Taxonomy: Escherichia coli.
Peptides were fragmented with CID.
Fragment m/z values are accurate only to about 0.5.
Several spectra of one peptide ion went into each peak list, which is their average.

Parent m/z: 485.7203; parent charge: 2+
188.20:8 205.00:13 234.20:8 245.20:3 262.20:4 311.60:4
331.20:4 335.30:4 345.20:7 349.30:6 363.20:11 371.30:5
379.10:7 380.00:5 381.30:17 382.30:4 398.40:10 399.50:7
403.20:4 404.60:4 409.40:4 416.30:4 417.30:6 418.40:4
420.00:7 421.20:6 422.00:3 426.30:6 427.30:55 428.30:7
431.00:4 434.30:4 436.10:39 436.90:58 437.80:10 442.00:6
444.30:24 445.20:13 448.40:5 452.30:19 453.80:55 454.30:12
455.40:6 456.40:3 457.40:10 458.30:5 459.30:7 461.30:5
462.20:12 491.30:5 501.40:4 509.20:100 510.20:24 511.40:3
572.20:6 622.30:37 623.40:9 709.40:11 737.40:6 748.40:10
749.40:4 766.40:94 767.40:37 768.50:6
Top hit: GM[Oxidation]GSLGAM[Oxidation]SK
Posterior probability: 99%
Modifications: oxidation on M2 and oxidation on M8 | Calculated monoisotopic mass: 969.4260 Da | Cleavages seen: 8 of 9 | From protein: Inosine-5'-monophosphate dehydrogenase (guaB, P0ADG7) | Protein's organism: Escherichia coli | Residues the ladder does not order: S9-K10
Peak assignments:
205.00 b2
262.20 b3
331.20 b4-18
363.20 y3-18
381.30 y3
382.30 y3 M+1
444.30 b5-18
452.30 y4
457.40 y9^2+
462.20 b5
509.20 y5
510.20 y5 M+1
572.20 b7-18
622.30 y6
623.40 y6 M+1
709.40 y7
737.40 b8
748.40 y8-18
766.40 y8
767.40 y8 M+1